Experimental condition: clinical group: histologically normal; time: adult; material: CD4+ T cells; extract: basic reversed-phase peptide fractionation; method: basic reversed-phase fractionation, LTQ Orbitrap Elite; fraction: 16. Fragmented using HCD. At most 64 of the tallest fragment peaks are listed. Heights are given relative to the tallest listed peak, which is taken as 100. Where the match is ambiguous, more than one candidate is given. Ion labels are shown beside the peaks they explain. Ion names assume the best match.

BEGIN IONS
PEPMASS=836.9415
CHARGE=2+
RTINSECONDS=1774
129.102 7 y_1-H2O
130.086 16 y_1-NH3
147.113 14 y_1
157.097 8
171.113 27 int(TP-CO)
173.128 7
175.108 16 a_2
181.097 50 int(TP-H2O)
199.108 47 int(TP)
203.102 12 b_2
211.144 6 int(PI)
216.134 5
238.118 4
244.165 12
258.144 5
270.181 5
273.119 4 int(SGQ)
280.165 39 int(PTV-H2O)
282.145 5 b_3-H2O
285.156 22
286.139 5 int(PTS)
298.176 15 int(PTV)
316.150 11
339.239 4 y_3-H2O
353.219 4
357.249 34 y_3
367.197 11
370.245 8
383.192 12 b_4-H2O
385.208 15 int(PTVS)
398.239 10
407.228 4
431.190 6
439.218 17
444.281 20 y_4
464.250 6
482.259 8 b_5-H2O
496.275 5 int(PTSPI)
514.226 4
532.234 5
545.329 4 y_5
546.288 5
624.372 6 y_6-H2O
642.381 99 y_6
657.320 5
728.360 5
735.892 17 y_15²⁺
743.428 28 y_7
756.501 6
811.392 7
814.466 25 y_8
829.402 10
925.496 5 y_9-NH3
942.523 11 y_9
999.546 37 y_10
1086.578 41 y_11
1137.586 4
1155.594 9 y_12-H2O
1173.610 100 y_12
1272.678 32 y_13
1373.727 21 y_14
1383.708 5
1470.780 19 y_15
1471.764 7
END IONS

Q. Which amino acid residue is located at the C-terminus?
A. K, that is, lysine.

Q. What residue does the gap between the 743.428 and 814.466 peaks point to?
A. The difference is 71.038, which corresponds to alanine (A), residue mass 71.037.

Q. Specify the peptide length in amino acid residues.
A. Peptide length = 17 residues.

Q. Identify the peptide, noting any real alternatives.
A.
#1 TTPTVSSGQATPTSPIK - 0.99